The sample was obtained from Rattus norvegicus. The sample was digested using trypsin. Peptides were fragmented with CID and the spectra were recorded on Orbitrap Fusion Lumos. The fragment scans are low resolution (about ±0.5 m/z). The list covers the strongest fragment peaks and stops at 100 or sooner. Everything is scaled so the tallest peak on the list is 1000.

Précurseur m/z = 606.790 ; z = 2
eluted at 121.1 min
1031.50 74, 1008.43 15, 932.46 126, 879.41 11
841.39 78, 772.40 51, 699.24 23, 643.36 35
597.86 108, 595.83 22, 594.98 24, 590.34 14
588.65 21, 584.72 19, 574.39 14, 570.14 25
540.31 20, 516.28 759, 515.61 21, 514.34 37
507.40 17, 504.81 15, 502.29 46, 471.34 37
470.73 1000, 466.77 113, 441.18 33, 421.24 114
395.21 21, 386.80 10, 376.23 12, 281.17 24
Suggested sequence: [TMT6plex]-NAVEEC[Carbamidomethyl]VY, strong
Elemental formula: C49[13C]4H82N11[15N]O18S
Cleavages seen: 5 of 7
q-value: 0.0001
Protein match: Heat shock protein 105 kDa (Hsph1, Q66HA8)
Taxon: Rattus norvegicus
Measured neutral mass: 1211.565 Da
Termini: one end was not made by the enzyme
Residues whose order the peaks leave open: N1-V3
Peak annotations:
m/z 281.17: y2
m/z 441.18: y3
m/z 570.14: y4
m/z 699.24: y5
m/z 514.34: b3
m/z 643.36: b4
m/z 772.40: b5
m/z 932.46: b6
m/z 1031.50: b7
m/z 597.86: precursor-18^2